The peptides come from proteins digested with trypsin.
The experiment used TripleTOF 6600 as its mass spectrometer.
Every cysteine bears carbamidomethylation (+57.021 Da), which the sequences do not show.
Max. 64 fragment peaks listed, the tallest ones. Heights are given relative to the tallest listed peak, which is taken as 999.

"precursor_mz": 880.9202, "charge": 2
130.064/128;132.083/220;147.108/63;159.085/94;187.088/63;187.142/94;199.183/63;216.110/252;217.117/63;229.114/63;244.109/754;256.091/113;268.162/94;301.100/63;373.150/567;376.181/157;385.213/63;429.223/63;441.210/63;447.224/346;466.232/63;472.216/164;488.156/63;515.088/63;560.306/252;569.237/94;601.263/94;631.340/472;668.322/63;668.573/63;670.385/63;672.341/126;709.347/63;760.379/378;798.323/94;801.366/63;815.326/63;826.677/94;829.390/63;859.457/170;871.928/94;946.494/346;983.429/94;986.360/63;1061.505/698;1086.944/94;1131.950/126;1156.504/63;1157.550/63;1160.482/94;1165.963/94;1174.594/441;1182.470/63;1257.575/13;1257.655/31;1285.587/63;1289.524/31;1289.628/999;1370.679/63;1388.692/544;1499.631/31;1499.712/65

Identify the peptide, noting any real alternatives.
GWEVDLDSVEALANDK
Confidence in the match: high
Alternative assignments: n/a

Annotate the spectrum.
216.110 a2; 244.109 b2; 373.150 b3; 376.181 y3; 447.224 y4; 472.216 b4; 560.306 y5; 569.237 b5-18; 631.340 y6; 760.379 y7; 859.457 y8; 871.928 prec-18^2+; 946.494 y9; 983.429 b9-18; 1061.505 y10; 1157.550 y11-17; 1174.594 y11; 1289.628 y12; 1370.679 y13-18; 1388.692 y13; 1499.712 b14

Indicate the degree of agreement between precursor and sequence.
Calculated m/z: 880.9205; error: -0.3 ppm.

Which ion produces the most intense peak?
m/z 1289.628: y12, the last 12 residues (DLDSVEALANDK), charge 1+.

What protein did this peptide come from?
Aminotransferase (CEY00_Acc15040, A0A2R6QTN0), residues 166 to 181.